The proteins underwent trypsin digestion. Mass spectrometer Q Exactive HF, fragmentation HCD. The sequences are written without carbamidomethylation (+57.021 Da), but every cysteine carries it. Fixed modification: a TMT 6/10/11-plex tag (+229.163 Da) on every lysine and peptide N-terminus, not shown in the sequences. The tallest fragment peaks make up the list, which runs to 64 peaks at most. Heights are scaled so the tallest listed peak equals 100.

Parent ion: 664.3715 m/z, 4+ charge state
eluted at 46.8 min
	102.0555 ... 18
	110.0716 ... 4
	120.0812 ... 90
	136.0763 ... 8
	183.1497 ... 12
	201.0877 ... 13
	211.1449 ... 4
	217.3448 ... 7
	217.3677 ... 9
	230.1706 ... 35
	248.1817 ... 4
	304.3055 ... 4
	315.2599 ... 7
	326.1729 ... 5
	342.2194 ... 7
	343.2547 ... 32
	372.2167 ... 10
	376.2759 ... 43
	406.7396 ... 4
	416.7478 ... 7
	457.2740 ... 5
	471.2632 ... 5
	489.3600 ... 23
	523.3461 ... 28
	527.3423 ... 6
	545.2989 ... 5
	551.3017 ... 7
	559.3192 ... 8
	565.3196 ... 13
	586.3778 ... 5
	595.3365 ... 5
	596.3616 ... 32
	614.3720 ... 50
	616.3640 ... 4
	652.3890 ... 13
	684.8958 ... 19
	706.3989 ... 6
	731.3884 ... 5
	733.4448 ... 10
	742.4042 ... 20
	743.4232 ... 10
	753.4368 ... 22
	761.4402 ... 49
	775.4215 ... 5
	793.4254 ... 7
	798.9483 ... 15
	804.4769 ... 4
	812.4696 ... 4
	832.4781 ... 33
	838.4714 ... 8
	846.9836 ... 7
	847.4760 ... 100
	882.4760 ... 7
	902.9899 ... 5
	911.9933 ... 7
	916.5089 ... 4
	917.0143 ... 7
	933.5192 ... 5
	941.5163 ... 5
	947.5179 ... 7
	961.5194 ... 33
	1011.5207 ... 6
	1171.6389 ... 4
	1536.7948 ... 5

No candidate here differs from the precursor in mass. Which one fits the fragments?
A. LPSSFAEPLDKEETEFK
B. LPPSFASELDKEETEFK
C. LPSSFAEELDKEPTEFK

LPSSFAEPLDKEETEFK, listed as A. The b and y ions that match come to 19 for A, 11 for B and 16 for C.

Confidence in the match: firm, 99%
Assignments: y1 376.2759, y2 523.3461, y3 652.3890, y4 753.4368, y5 882.4760, y6 1011.5207, y7(2+) 684.8958, y8(2+) 742.4042, y9(2+) 798.9483, y10(2+) 847.4760, y10(3+) 565.3196, y11(2+) 911.9933, y12(2+) 947.5179, b1 343.2547, b3 527.3423, b4 614.3720, b5 761.4402, b6 832.4781, b7 961.5194, y10-18(2+) 838.4714, y11-18(2+) 902.9899, b4-18 596.3616, b5-18 743.4232, a1 315.2599, a4 586.3778, a5 733.4448, a7 933.5192, int(PL-28) 183.1497, int(AE) 201.0877, int(PL) 211.1449, int(PLD) 326.1729, int(PLDKE) 812.4696, int(PLDKEE) 941.5163, immonium E 102.0555, immonium F 120.0812, tag ion 230.1706